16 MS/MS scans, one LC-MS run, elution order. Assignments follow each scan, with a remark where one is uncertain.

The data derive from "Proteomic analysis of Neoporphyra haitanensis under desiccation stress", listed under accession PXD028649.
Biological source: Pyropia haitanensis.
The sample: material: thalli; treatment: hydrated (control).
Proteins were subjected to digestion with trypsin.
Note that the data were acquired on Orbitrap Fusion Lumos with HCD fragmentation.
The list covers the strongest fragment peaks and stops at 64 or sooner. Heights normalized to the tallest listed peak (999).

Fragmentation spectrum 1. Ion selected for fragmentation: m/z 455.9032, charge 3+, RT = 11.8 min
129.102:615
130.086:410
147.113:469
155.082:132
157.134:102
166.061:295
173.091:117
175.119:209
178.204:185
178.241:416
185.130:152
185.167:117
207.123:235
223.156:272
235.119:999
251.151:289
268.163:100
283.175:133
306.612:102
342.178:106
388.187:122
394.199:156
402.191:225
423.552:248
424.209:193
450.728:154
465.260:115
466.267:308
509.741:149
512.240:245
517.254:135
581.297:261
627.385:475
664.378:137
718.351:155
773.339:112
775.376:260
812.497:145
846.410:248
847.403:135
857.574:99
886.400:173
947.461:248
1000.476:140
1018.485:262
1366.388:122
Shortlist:
1. PHLATAGHDYGVK | confident
Modifications: none | Chemical formula: C61H92N18O18 | Observed mass: 1364.688 Da | Termini: one end was not made by the enzyme
Fragment matches: b2 at 235.12, y1-H2O at 129.10, y1 at 147.11, y1-NH3 at 130.09, y4 at 466.27, HL internal at 251.15, HL-CO internal at 223.16, y10 at 1018.49, y5 at 581.30, y7 at 775.38, y12^3 at 423.55, y8 at 846.41, y9 at 947.46, a2 at 207.12, y6 at 718.35, LA internal at 185.13, y10-H2O at 1000.48, AT-H2O internal at 155.08, y7^2 at 388.19, AT internal at 173.09, LA-CO internal at 157.13

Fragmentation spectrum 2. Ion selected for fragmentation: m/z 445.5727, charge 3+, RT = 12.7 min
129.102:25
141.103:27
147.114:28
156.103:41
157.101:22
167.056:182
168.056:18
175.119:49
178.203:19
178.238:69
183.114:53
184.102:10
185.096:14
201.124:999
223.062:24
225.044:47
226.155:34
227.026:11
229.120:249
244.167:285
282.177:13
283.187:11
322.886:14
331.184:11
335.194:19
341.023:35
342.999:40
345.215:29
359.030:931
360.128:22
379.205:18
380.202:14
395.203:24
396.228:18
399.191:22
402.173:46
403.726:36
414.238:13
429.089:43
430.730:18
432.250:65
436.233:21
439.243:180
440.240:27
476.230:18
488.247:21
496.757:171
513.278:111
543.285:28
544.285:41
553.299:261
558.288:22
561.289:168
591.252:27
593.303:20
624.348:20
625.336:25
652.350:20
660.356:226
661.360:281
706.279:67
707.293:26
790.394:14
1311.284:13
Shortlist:
1. DILDAHRPPSGR at M+1 | confident
Modifications: none | Chemical formula: C56H92N20O18 | Observed mass: 1333.696 Da (M+1 peak)
Fragment matches: a2 at 201.12, y10^2 at 553.30, b2 at 229.12, y8^2 at 439.24, y9^2 at 496.76, y5 at 513.28, y1 at 175.12, y7^2 at 403.73, y9-NH3^2 at 488.25, y6-NH3 at 652.35, y6^2 at 335.19, y8-NH3^2 at 430.73

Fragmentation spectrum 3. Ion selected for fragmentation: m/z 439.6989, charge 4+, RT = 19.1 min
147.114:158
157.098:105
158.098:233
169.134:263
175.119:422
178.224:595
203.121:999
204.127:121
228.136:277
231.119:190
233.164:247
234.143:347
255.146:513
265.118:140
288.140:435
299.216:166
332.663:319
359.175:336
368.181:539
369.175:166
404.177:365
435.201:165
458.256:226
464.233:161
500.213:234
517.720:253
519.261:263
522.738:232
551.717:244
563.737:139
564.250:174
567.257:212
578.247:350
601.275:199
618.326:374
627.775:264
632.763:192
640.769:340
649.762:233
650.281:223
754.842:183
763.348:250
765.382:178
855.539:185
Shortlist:
1. MVGAVPVDGYQHTESK with a calcium ion in place of two protons (+37.947 Da) (unlocalised) | fairly confident
Observed mass: 1754.766 Da
Fragment matches: a2 at 203.12, b3 at 288.14, y2 at 234.14, y11-H2O^2 at 640.77, b4 at 359.18, VGA internal at 228.14, y14^2 at 763.35, y9^2 at 551.72, y11^2 at 649.76, b2 at 231.12, precursor-H2O^4 at 435.20, y4 at 464.23, y1 at 147.11

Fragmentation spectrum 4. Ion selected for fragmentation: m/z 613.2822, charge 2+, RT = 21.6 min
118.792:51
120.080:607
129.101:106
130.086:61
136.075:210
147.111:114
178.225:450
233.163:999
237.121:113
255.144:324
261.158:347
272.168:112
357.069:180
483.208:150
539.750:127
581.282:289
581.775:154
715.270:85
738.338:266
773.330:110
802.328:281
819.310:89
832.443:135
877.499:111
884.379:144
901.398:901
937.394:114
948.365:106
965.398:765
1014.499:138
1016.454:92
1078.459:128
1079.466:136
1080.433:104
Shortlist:
1. FLYSM[Oxidation]EGVNK with a sodium ion in place of a proton (+21.982 Da) (unlocalised) | fairly confident
Observed mass: 1224.550 Da
Fragment matches: a2 at 233.16, y8-CH4SO at 901.40, b8 at 965.40, imm. F at 120.08, b2 at 261.16, y7 at 802.33, y7-CH4SO at 738.34, imm. Y at 136.08, y8^2 at 483.21, b9 at 1079.47, y9 at 1078.46, y9^2 at 539.75, y1 at 147.11, y1-H2O at 129.10, y8-NH3 at 948.37, y1-NH3 at 130.09

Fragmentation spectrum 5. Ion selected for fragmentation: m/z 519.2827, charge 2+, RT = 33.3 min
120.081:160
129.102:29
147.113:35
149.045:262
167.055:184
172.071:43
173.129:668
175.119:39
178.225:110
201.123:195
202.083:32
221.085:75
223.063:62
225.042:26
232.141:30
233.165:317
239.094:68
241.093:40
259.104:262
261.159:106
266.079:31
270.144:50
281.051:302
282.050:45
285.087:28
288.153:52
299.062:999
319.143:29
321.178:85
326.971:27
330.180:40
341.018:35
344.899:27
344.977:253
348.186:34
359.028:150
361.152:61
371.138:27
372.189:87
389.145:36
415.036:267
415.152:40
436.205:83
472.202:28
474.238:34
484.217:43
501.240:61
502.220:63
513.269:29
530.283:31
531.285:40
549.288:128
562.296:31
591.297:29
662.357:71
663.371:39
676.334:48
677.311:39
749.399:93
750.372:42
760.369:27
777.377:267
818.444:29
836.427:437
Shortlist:
1. SLSSILDSSK at M+1 | confident
Modifications: none | Chemical formula: C43H77N11O18 | Observed mass: 1036.551 Da (M+1 peak)
Fragment matches: a2 at 173.13, y8 at 836.43, b2 at 201.12, y5 at 549.29, y7 at 749.40, y3 at 321.18, y4 at 436.21, b3 at 288.15, b3-H2O at 270.14, y5-H2O at 531.29, y1 at 147.11, y1-H2O at 129.10

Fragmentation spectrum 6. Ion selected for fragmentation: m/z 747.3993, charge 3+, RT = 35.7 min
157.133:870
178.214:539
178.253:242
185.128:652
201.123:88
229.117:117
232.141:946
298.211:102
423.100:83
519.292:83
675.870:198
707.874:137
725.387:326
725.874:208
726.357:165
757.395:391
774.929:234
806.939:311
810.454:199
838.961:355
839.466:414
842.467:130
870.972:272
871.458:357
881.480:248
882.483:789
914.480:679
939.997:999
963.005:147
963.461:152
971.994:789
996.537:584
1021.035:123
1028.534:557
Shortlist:
1. ALLDSGAVVM[Oxidation]TERPVQPLN[Deamidated]GR | fairly confident
Modifications: oxidation on M10 and deamidation on N19 | Chemical formula: C95H162N28O32S | Observed mass: 2239.176 Da
Fragment matches: y2 at 232.14, a2 at 157.13, y18^2 at 971.99, y17^2 at 914.48, b2 at 185.13, y19-CH4SO^2 at 996.54, y19^2 at 1028.53, y16-CH4SO^2 isotope at 839.47, y13^2 at 757.40, y16-CH4SO^2 at 838.96, y14^2 at 806.94, y16^2 at 870.97, y8 at 881.48, y14-CH4SO^2 at 774.93, y18-NH3^2 at 963.46, LD internal at 229.12, b3 at 298.21, LD-CO internal at 201.12, y9^2 at 519.29

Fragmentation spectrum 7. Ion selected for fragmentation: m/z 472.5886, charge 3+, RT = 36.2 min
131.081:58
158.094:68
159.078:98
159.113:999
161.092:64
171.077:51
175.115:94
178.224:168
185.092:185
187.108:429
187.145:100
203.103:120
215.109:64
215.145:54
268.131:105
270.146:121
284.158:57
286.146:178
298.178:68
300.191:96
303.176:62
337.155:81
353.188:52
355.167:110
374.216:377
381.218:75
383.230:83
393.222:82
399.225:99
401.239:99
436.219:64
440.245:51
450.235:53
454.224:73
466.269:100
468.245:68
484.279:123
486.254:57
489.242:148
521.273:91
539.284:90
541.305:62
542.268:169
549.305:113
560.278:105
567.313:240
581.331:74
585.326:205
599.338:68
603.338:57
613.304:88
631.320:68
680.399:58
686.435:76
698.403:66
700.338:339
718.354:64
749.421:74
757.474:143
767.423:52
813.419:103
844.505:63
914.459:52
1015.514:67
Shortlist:
1. SVITT[Dehydrated]TISAADAAGR | doubtful
2. SVITTT[Dehydrated]ISAADAAGR | doubtful
3. SVITTTIS[Dehydrated]AADAAGR | doubtful
Too few site-determining ions to place the modification firmly.
Observed mass: 1414.744 Da
Fragment matches, assuming the first: a2 at 159.11, b2 at 187.11, y4 at 374.22, y8-H2O at 700.34, b6-H2O at 567.31, b6 at 585.33, TT[Dehydrated] internal at 185.09, y3-NH3 at 286.15, y6-H2O at 542.27, y5 at 489.24, b5 at 484.28, y6 at 560.28, y9-H2O at 813.42, b5-H2O at 466.27, ITT[Dehydrated]T internal at 399.23, b4 at 401.24, SA internal at 159.08, b3 at 300.19, y7-H2O at 613.30, b4-H2O at 383.23, y1-NH3 at 158.09, y7 at 631.32, ITT[Dehydrated] internal at 298.18, y11 at 1015.51, b7 at 698.40, y8 at 718.35, y3 at 303.18, SA-CO internal at 131.08, b7-H2O at 680.40, y10-H2O at 914.46, b8-H2O at 767.42

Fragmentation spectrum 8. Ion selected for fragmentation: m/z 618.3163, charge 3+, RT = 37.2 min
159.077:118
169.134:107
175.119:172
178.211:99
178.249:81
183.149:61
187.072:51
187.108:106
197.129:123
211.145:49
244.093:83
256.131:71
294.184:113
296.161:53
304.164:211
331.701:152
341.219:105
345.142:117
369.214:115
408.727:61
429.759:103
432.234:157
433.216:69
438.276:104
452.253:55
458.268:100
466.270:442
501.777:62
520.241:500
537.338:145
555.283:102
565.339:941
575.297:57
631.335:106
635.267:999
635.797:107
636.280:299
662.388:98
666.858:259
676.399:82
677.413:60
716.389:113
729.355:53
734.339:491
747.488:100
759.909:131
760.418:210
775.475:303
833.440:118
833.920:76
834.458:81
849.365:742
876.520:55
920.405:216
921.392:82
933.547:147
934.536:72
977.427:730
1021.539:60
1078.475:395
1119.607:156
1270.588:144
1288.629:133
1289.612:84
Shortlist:
1. GEFSVALVADGTNRPYR at M+1 | leaning
Observed mass: 1851.927 Da (M+1 peak)
Fragment matches: b5 at 520.24, y12^2 at 666.86, y1 at 175.12, y7^2 at 432.23, y14^2 at 759.91, y15^2 at 833.44, a2 at 159.08, y13^2 at 716.39, y11^2 at 631.34, b2 at 187.07

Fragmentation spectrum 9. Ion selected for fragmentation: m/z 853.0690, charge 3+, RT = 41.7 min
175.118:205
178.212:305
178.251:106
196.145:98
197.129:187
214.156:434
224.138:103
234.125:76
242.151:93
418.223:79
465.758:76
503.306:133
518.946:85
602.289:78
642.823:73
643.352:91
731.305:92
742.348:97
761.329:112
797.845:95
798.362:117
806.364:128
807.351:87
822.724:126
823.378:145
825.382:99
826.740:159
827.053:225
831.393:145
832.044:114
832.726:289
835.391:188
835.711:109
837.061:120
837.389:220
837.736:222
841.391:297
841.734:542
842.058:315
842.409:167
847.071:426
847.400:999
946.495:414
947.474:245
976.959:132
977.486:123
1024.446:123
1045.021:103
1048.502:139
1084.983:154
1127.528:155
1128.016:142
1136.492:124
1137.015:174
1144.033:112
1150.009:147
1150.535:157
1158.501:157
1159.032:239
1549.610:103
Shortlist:
1. QIFSEHQILSSTSDSNLESQLR with a calcium ion in place of two protons (+37.947 Da) (unlocalised) | tentative
Observed mass: 2556.185 Da
Fragment matches: precursor-NH3^3 at 847.40, a2 at 214.16, precursor-H2O^3 at 847.07, y8 at 946.50, y1 at 175.12, y15-H2O^2 at 835.39, y19^2 at 1084.98, y20-NH3^2 at 1150.01, y17^2 at 976.96, b14^2 at 806.36, b2-H2O at 224.14, b6 at 742.35, b14-NH3^2 at 797.85, b2 at 242.15, y13^2 at 731.31

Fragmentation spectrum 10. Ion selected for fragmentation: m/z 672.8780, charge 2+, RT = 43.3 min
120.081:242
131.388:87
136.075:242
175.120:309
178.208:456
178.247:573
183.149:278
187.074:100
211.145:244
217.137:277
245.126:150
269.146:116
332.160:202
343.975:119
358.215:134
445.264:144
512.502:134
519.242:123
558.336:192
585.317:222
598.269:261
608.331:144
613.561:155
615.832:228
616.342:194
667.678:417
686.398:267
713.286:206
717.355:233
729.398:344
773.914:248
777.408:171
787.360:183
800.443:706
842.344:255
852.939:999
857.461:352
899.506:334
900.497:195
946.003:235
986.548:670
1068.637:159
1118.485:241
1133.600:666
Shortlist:
1. LPFSVNGALAQAR at M+1 | confident
Modifications: none | Chemical formula: C60H98N18O17 | Observed mass: 1343.741 Da (M+1 peak)
Fragment matches: y8 at 800.44, y10 at 986.55, y11 at 1133.60, b9 at 899.51, y1 at 175.12, a2 at 183.15, y7 at 686.40, b2 at 211.15, imm. F at 120.08, y12^2 at 615.83, PFS internal at 332.16, y5 at 558.34, b3 at 358.22

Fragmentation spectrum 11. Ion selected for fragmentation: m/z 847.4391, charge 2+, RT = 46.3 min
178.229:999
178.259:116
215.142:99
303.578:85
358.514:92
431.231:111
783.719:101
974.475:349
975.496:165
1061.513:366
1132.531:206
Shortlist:
1. ITLSFASPASDLDGTAK | fairly confident
Modifications: none | Chemical formula: C74H120N18O27 | Observed mass: 1692.864 Da | Termini: one end was not made by the enzyme
Fragment matches: y11 at 1061.51, y10 at 974.48, y12 at 1132.53, b10 at 975.50, b2 at 215.14

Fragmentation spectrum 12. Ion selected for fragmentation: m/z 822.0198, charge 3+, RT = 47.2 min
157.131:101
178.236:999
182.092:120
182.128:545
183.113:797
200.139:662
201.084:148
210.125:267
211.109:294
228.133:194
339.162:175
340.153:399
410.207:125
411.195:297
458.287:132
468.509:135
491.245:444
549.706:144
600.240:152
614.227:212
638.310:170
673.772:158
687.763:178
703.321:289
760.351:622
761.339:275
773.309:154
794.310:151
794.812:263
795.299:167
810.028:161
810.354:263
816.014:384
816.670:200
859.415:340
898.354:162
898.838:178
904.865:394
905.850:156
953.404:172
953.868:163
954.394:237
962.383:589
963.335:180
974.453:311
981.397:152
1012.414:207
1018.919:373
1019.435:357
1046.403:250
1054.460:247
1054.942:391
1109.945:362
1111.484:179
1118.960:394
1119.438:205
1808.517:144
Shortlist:
1. QVEAIDYEEEFVDVGPDSQEK and a potassium ion in place of a proton (+37.956 Da), position not fixed by the fragments | fairly confident
Observed mass: 2463.038 Da
Fragment matches: a2 at 200.14, y7 at 760.35, y16^2 at 962.38, y4 at 491.25, b3-NH3 at 340.15, y15^2 at 904.87, y19^2 at 1118.96, precursor-H2O^3 at 816.01, y17^2 at 1018.92, y19-H2O^2 at 1109.95, y8 at 859.42, b4-NH3 at 411.20, b2-NH3 at 211.11, y6 at 703.32, b2-H2O at 210.13, y18^2 at 1054.46, y9 at 1012.41, b2 at 228.13, y10 at 1111.48, b3-H2O at 339.16, b6-H2O at 638.31, y16-NH3^2 at 953.87, b4-H2O at 410.21

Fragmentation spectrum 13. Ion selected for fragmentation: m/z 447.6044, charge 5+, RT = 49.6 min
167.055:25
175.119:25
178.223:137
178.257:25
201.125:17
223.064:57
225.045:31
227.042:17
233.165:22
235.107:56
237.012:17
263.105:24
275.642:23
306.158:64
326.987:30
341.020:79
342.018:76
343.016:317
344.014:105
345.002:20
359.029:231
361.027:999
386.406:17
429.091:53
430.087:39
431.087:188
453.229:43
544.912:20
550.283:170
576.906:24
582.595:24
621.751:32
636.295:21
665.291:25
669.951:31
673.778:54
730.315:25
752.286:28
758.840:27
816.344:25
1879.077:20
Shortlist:
1. GGLDFLKDDENINSQPFMR + a calcium ion in place of two protons (+37.947 Da) (site open) | tentative
Observed mass: 2232.986 Da
Fragment matches: y4 at 550.28, y2 at 306.16, y3 at 453.23, b11^2 at 621.75, y12^2 at 752.29, y13^2 at 816.34, y1 at 175.12, y4^2 at 275.64

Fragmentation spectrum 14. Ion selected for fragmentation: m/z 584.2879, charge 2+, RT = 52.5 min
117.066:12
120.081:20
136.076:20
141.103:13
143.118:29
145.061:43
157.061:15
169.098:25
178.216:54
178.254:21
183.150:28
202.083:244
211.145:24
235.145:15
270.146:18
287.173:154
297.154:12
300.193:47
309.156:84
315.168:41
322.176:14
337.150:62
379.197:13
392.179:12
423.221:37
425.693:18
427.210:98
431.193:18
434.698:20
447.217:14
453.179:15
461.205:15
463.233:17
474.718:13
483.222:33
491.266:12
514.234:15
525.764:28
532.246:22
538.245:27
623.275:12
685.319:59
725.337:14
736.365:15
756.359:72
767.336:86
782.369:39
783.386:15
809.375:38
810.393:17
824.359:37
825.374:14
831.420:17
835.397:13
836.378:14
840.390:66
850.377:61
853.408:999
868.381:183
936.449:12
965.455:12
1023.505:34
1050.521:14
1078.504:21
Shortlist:
1. SGGLPAFDTPLA with a sodium ion in place of a proton (+21.982 Da); the site is not settled | fairly confident
Observed mass: 1166.561 Da
Fragment matches: y8 at 853.41, b3 at 202.08, b9 at 868.38, a4 at 287.17, b8 at 767.34, y7 at 756.36, a9 at 840.39, b9-H2O at 850.38, y6 at 685.32, y3 at 300.19, b2 at 145.06, b4 at 315.17, y10 at 1023.51, LP-CO internal at 183.15, y5 at 538.25, PA internal at 169.10, LP internal at 211.15, imm. F at 120.08, PAFD[Cation:Na] internal at 453.18, y8-H2O at 835.40, PA-CO internal at 141.10, b4-H2O at 297.15, a2 at 117.07

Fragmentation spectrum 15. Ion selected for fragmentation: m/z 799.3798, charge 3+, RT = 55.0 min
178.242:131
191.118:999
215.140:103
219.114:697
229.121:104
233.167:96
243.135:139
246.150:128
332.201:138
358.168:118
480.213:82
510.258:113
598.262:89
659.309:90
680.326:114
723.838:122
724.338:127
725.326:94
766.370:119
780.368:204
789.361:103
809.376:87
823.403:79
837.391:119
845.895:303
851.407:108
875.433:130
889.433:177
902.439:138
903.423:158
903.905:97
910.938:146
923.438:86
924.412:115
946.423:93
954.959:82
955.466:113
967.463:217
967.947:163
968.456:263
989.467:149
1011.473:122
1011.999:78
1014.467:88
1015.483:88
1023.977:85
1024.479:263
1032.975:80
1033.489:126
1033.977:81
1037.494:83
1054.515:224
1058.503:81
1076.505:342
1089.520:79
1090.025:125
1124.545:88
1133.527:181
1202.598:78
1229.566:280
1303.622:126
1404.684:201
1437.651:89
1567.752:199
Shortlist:
1. AFLEDGPVYTNISGGPHMIENL and a sodium ion in place of a proton (+21.982 Da), position not fixed by the fragments | tentative
Observed mass: 2395.118 Da
Fragment matches: a2 at 191.12, b2 at 219.11, b11 at 1229.57, y19-NH3^2 at 1024.48, y18^2 at 968.46, y10 at 1054.52, y9 at 967.46, b17^2 at 889.43, b3 at 332.20, y2 at 246.15, y20^2 isotope at 1090.03, b19^2 at 1011.47, y3-NH3 at 358.17, b8 at 851.41, y2-NH3 at 229.12, b18-NH3^2 at 946.42, b5 at 598.26, b9 at 1014.47, y19-H2O^2 at 1023.98, y10-NH3 at 1037.49, y19^2 at 1032.98, a8 at 823.40, y20^2 at 1089.52

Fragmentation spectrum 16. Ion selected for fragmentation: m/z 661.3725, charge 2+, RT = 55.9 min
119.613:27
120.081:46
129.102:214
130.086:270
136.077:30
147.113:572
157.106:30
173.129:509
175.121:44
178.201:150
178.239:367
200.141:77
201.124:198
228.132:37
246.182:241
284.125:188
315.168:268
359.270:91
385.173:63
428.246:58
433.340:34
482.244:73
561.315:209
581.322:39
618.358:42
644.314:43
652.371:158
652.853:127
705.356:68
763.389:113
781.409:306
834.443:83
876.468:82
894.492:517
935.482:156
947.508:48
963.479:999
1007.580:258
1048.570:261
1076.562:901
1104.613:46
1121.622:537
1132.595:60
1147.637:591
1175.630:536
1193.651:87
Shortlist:
1. SLNLLEAAELVK with a sodium ion in place of a proton (+21.982 Da); the site is not settled | fairly confident
Observed mass: 1320.730 Da
Fragment matches: b9 at 963.48, b10 at 1076.56, a11 at 1147.64, y1 at 147.11, y10 at 1121.62, b11 at 1175.63, y8 at 894.49, a2 at 173.13, y7 at 781.41, y1-NH3 at 130.09, b3 at 315.17, a10 at 1048.57, y9 at 1007.58, y2 at 246.18, y1-H2O at 129.10, y10^2 at 561.32, b2 at 201.12, y6 at 652.37, a9 at 935.48, precursor-NH3^2 at 652.85, y3 at 359.27, b4 at 428.25, y5 at 581.32